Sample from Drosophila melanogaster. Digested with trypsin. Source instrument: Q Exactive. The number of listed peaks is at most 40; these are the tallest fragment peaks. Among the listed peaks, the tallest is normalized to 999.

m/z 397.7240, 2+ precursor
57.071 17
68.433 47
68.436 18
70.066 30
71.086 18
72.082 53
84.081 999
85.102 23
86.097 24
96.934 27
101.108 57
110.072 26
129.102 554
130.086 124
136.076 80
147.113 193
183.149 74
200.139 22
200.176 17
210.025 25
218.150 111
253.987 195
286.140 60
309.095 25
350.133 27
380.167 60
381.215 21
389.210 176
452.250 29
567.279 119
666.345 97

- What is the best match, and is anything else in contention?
  KVDAYAK
Reliability: very high, 99%

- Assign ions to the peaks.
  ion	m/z
y1 +K	147.113
y2 +A	218.150
y3 +Y	381.215
y4 +A	452.250
y5 +D	567.279
y6 +V	666.345
y1-H2O	129.102
y1-NH3	130.086
y2-H2O	200.139
a1	101.108
a2	200.176
precursor-NH3^2	389.210
VDA internal	286.140
DAY internal	350.133
V immonium	72.082
K-NH3 immonium	84.081
Y immonium	136.076

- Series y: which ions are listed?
  y1, y2, y3, y4, y5 and y6.